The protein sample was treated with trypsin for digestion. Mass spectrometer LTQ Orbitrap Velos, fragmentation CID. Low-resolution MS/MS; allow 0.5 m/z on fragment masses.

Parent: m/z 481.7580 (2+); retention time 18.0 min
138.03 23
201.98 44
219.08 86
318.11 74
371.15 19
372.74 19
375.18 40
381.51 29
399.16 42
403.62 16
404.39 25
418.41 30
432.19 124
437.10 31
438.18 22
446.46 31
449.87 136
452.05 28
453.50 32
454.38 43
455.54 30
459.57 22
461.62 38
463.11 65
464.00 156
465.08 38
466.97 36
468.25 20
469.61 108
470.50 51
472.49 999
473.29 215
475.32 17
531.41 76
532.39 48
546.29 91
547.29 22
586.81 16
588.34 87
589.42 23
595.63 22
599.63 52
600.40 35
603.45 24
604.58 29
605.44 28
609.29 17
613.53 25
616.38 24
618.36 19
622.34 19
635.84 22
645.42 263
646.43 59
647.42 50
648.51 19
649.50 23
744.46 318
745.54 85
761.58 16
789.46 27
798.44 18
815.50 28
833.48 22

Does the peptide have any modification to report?
Yes. Modification(s): oxidation on M2.

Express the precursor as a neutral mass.
Take the m/z, subtract 1.00728, multiply what remains by 2, and you get 961.501 Da.

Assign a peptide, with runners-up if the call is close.
AM[Oxidation]VGGVSAVR 99%

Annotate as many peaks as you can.
588.34 (y6+) | 645.42 (y7+) | 744.46 (y8+) | 219.08 (b2+) | 318.11 (b3+) | 375.18 (b4+) | 618.36 (b7+) | 432.19 (b5+ or y4+) | 472.49 (precursor-H2O++) | 589.42 (y6+ isotope) | 646.43 (y7+ isotope) | 745.54 (y8+ isotope)

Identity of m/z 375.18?
The peak at m/z 375.18 is assigned to b4+, which represents the first 4 residues (AMVG), charge 1+.